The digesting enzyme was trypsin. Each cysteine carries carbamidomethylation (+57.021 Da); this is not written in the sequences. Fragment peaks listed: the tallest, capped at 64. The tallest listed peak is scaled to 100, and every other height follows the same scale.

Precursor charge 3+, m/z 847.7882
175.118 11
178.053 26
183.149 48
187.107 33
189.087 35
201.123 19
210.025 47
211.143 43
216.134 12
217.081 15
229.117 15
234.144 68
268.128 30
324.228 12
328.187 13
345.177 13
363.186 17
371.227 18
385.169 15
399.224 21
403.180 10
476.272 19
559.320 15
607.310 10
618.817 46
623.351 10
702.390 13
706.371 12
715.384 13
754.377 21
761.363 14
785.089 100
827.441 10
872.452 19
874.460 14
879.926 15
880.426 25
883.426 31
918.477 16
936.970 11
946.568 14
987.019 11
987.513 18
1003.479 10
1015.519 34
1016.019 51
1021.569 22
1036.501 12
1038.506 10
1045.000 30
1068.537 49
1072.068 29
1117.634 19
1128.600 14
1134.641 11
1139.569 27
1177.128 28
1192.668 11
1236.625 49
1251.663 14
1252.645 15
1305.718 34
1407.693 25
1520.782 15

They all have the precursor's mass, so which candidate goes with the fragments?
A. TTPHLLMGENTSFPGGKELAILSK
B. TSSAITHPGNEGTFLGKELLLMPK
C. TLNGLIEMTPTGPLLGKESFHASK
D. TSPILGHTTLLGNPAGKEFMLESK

Choice D, TSPILGHTTLLGNPAGKEFMLESK.

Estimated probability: 99%
Assigned peaks:
internal PI-CO	183.149
b2	189.087
internal PI	211.143
y2-H2O	216.134
internal ES	217.081
y2	234.144
b3-H2O	268.128
internal PIL	324.228
y3-H2O	345.177
y3	363.186
a4	371.227
b4	399.224
y4	476.272
y5	607.310
y11²⁺	618.817
y6	754.377
y22³⁺	785.089
y7	883.426
y17²⁺	918.477
y18²⁺	987.019
y18²⁺+i	987.513
y19²⁺	1015.519
y19²⁺+i	1016.019
b10	1021.569
y9	1068.537
y20²⁺	1072.068
y21²⁺	1128.600
b11	1134.641
y10	1139.569
y22²⁺	1177.128
y11	1236.625
b13	1305.718
y13	1407.693
y14	1520.782